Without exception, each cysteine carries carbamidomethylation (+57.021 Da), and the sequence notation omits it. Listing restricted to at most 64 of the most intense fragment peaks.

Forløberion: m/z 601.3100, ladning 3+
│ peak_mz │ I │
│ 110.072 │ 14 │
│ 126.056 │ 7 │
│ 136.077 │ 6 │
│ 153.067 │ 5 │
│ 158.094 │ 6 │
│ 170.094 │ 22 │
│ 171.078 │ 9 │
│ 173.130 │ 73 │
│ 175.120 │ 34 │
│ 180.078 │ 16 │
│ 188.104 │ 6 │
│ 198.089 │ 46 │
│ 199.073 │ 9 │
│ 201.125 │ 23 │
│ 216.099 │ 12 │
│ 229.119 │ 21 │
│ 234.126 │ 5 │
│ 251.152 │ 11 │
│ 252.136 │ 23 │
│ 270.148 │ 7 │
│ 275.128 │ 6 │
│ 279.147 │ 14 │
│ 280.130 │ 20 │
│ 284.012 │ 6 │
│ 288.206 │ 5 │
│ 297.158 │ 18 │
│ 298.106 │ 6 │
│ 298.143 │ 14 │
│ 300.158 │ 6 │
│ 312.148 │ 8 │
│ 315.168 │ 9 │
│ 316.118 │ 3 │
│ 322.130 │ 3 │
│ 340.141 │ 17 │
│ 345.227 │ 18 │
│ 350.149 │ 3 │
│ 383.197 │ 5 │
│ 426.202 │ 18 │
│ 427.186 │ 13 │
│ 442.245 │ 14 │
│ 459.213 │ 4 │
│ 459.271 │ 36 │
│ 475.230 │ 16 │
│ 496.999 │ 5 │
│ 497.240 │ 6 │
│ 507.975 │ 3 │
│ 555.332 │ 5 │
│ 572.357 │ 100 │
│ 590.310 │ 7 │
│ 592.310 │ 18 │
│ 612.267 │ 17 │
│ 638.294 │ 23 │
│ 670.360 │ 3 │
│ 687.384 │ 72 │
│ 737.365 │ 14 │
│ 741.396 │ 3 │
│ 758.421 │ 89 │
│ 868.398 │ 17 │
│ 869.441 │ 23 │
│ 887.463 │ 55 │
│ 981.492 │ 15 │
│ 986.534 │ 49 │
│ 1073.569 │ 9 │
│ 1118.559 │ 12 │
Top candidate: EQALRMSVEADINGLR
Probability correct: 90%
PTMs: none
Chemical formula: C74H128N24O26S
Calculated monoisotopic mass: 1800.9152 Da
Share of listed intensity explained: 48%
Source protein: Keratin, type I cytoskeletal 19 (KRT19, P08727)
Location: 172-187
Organism: Homo sapiens
Order taken from the database: E1-M6
Assignments:
158.094,y1-NH3
175.120,y1
201.125,internal-VE-CO
229.119,internal-VE
288.206,y2
298.106,internal-EAD-H2O
300.158,internal-VEA
316.118,internal-EAD
345.227,y3
442.245,y4-NH3
459.271,y4
555.332,y5-NH3
572.357,y5
670.360,y6-NH3
687.384,y6
741.396,y7-NH3
758.421,y7
887.463,y8
986.534,y9
1073.569,y10

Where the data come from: The sample under study is from Homo sapiens. These are HCD spectra.